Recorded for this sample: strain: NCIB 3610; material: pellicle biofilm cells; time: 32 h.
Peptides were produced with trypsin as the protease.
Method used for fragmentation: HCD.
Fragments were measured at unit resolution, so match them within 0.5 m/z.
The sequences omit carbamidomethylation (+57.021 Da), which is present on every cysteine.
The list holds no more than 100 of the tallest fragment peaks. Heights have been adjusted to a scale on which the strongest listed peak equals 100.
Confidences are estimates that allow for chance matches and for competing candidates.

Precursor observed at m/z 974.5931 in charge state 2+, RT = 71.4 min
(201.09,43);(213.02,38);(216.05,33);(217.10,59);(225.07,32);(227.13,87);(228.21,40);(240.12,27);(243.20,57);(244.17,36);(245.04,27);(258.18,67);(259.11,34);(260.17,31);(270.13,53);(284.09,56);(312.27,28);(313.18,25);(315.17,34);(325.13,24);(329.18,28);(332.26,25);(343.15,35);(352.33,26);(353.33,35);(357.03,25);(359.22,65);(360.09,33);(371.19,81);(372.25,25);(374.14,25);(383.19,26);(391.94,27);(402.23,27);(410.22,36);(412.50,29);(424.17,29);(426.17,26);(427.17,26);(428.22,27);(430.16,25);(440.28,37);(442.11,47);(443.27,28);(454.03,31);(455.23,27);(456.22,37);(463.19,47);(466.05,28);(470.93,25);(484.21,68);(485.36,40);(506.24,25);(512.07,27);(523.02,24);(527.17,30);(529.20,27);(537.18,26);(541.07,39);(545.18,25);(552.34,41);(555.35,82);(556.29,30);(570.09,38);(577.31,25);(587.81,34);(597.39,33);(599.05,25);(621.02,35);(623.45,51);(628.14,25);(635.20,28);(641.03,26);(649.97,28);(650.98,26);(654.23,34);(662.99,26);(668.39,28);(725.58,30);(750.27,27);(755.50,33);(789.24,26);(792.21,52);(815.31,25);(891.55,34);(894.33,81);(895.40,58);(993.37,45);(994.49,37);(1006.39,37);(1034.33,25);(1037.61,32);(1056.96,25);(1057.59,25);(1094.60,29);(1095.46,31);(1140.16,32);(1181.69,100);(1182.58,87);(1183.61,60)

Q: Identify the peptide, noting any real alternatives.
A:
1. LLLSGLAVSTVGITSYLLK (confidence 0.99)

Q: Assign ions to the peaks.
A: 623.45 y5, 894.33 y8, 993.37 y9, 1094.60 y10, 1181.69 y11, 641.03 y12^2, 227.13 b2, 484.21 b5, 597.39 b6, 668.39 b7, 312.27 a3, 895.40 y8 iso1, 1182.58 y11 iso1

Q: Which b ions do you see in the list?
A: b2, b5, b6 and b7.